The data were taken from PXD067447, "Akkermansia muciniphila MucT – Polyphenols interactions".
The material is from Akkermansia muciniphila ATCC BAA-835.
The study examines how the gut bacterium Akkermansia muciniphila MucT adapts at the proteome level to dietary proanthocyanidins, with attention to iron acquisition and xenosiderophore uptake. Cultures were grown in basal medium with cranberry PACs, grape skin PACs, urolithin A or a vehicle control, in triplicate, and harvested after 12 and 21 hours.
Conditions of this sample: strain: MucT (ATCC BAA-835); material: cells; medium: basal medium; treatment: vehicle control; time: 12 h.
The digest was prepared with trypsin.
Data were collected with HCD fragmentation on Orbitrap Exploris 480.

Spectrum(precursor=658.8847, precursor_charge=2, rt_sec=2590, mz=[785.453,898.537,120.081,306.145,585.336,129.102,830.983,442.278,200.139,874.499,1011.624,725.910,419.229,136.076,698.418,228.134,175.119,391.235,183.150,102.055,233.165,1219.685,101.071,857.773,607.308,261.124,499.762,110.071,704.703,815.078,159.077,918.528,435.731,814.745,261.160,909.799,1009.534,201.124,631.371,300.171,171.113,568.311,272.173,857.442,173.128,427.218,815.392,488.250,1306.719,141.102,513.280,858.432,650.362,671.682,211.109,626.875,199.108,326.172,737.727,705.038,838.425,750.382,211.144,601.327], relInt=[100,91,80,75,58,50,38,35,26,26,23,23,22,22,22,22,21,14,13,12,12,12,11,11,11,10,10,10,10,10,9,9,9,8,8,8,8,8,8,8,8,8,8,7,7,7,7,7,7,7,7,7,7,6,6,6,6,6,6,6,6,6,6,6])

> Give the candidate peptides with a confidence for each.
SAFIISLPALER (confident, 99%)

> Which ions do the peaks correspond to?
y(1) 175.119; y(5) 585.336; y(6) 698.418; y(7) 785.453; y(8) 898.537; y(9) 1011.624; b(2) 159.077; b(3) 306.145; b(4) 419.229; y(5)-NH3 568.311; a(4) 391.235; int. IS-CO 173.128; int. LP-CO 183.150; int. IS 201.124; int. LP 211.144; int. FI-CO 233.165; int. FI 261.160; immonium E 102.055; immonium F 120.081

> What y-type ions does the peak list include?
y1, y5, y6, y7, y8 and y9.

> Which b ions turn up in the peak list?
b2, b3 and b4.